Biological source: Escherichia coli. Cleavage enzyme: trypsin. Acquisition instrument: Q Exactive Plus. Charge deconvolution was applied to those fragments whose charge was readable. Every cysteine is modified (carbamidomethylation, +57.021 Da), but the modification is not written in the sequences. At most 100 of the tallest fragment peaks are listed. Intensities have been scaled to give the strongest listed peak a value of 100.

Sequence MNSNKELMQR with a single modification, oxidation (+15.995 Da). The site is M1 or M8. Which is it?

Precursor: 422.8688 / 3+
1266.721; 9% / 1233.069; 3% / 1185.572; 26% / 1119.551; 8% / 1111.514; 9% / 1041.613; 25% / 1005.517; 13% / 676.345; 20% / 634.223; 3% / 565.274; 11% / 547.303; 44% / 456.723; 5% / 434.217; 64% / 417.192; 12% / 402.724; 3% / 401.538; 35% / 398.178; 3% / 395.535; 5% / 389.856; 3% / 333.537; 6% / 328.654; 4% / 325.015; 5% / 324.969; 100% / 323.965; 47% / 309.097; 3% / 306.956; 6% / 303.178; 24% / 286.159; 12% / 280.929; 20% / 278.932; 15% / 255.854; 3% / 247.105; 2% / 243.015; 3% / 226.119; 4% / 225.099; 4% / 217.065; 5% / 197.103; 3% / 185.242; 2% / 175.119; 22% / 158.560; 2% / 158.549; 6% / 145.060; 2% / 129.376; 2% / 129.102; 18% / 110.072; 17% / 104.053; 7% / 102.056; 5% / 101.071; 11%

What is seen for y3 at 434.217, y4 at 547.303 and y5 at 676.345 fits M1 and does not fit M8. M1 carries the modification: M(+15.99)NSNKELMQR.

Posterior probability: 0.99
Annotated peaks: 175.119 = y1, 303.178 = y2, 434.217 = y3, 547.303 = y4, 676.345 = y5, 402.724 = y6++, 1005.517 = y8, 1119.551 = y9, 417.192 = b7++, 401.538 = parent-CH4SO+++, 101.071 = imm. Q, 102.056 = imm. E, 104.053 = imm. M